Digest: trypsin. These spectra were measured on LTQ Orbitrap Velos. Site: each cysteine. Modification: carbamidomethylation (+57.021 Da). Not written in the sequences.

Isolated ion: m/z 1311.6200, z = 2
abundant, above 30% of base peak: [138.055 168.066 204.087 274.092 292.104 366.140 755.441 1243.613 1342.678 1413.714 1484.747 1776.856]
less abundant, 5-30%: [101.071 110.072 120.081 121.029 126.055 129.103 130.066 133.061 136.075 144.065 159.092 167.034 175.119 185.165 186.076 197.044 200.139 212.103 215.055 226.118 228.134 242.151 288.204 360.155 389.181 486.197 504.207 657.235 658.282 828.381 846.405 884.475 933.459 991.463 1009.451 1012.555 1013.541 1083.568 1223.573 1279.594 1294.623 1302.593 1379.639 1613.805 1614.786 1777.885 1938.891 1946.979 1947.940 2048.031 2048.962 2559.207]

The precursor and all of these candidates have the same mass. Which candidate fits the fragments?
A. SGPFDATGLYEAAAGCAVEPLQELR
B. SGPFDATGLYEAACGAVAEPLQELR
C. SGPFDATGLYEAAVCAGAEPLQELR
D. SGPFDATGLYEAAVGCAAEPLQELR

Choose C, SGPFDATGLYEAAVCAGAEPLQELR.

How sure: very likely, 90%
Peak assignments:
| m/z | ion |
|---|---|
| 1243.61 | y11 |
| 755.44 | y6 |
| 1413.71 | y13 |
| 1484.75 | y14 |
| 1342.68 | y12 |
| 1776.86 | y16 |
| 1613.81 | y15 |
| 1946.98 | y18 |
| 1012.56 | y9 |
| 136.08 | imm. Y |
| 175.12 | y1 |
| 846.41 | b9 |
| 2048.03 | y19 |
| 1083.57 | y10 |
| 884.48 | y7 |
| 101.07 | imm. Q |
| 360.16 | internal PFD |
| 828.38 | b9-H2O |
| 504.21 | b5 |
| 486.20 | b5-H2O |
| 1379.64 | b14 |
| 1009.45 | b10 |
| 991.46 | b10-H2O |
| 120.08 | imm. F |
| 658.28 | b7-H2O |
| 242.15 | internal LQ |
| 389.18 | b4 |
| 288.20 | y2 |